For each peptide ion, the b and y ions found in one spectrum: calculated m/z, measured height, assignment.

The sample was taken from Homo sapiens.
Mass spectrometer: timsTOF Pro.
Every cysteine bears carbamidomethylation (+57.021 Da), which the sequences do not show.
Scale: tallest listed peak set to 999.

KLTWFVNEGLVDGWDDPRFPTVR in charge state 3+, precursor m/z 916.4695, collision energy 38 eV
BEGIN PEAKS
436.759=999 = y7^2
472.288=714 = y4
529.313=734 = b4
644.358=61 = b11^2
673.336=557 = y11^2
775.450=530 = b6
780.384=156 = y13^2
865.436=578 = y15^2
872.510=741 = y7
986.976=646 = b17^2
987.537=455 = y8
1018.536=415 = b8
1036.513=380 = y18^2
1110.048=748 = y19^2
1402.737=367 = b12
END PEAKS

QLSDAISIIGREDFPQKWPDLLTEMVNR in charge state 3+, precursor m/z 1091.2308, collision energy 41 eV
BEGIN PEAKS
515.246=219 = b5
687.348=207 = y11^2
749.361=68 = y6
863.951=405 = y14^2
937.485=225 = y15^2
1043.042=165 = b18^2
1090.556=225 = y9
1091.568=999 = b19^2
1187.609=124 = y10
1222.623=242 = y20^2
1379.223=210 = y23^2
1501.783=62 = y12
END PEAKS

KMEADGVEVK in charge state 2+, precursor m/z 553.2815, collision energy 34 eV
BEGIN PEAKS
260.143=280 = b2
375.224=734 = y3
389.185=782 = b3
474.292=622 = y4
531.314=999 = y5
575.249=161 = b5
632.271=531 = b6
646.341=475 = y6
717.378=342 = y7
731.339=650 = b7
846.420=335 = y8
860.382=259 = b8
977.461=140 = y9
END PEAKS

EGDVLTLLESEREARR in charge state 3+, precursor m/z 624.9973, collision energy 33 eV
BEGIN PEAKS
401.167=446 = b4
573.305=363 = y9^2
629.847=547 = y10^2
671.846=535 = b12^2
680.371=999 = y11^2
736.913=589 = y12^2
786.447=565 = y13^2
1258.686=54 = y10
1471.728=54 = b13
1472.818=54 = y12
1571.886=54 = y13
END PEAKS

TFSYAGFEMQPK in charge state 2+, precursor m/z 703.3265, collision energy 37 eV
BEGIN PEAKS
244.166=856 = y2
336.155=555 = b3
499.219=214 = b4
503.265=928 = y4
570.256=500 = b5
627.277=325 = b6
632.307=769 = y5
779.376=611 = y6
836.397=460 = y7
907.434=999 = y8
1070.498=721 = y9
1157.530=396 = y10
END PEAKS

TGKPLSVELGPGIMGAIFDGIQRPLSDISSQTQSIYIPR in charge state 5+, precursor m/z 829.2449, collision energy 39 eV
BEGIN PEAKS
272.172=600 = y2
385.256=392 = y3
491.782=639 = b10^2
548.319=803 = y4
568.819=683 = b12^2
584.340=360 = b6
596.820=999 = y10^2
625.361=860 = b13^2
661.403=303 = y5
683.409=468 = b7
748.435=474 = y6
754.911=411 = b16^2
797.907=898 = y14^2
812.451=500 = b8
876.494=461 = y7
902.976=740 = y16^2
925.535=354 = b9
942.500=734 = b19^2
971.011=348 = b20^2
977.541=455 = y8
981.026=63 = y17^2
982.557=310 = b10
1136.631=443 = b12
1187.622=512 = y21^2
1279.664=57 = y11
END PEAKS

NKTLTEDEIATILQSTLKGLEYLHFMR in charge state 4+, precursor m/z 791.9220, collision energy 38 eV
BEGIN PEAKS
306.159=195 = y2
344.193=551 = b3
453.228=837 = y3
466.222=895 = b8^2
590.287=370 = y4
608.806=584 = b11^2
647.342=714 = y10^2
687.367=474 = b6
703.371=539 = y5
703.884=441 = y11^2
754.408=578 = y12^2
797.924=564 = y13^2
802.394=396 = b7
861.953=999 = y14^2
866.434=539 = y6
918.495=298 = y15^2
931.437=668 = b8
975.037=389 = y16^2
995.477=513 = y7
1025.561=791 = y17^2
1029.060=480 = b19^2
1044.521=162 = b9
1061.080=454 = y18^2
1108.561=130 = y8
1115.558=123 = b10
1165.582=454 = y9
1182.143=123 = y20^2
1216.606=324 = b11
1293.677=65 = y10
END PEAKS

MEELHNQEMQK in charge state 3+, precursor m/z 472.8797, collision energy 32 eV
BEGIN PEAKS
406.212=500 = y3
503.217=315 = b4
535.254=146 = y4
640.276=353 = b5
663.313=423 = y5
754.319=999 = b6
882.377=338 = b7
END PEAKS

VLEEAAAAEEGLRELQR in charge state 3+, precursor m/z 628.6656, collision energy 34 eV
BEGIN PEAKS
600.820=999 = y10^2
671.857=845 = y12^2
707.376=877 = y13^2
771.897=853 = y14^2
836.418=520 = y15^2
871.511=406 = y7
892.961=975 = y16^2
END PEAKS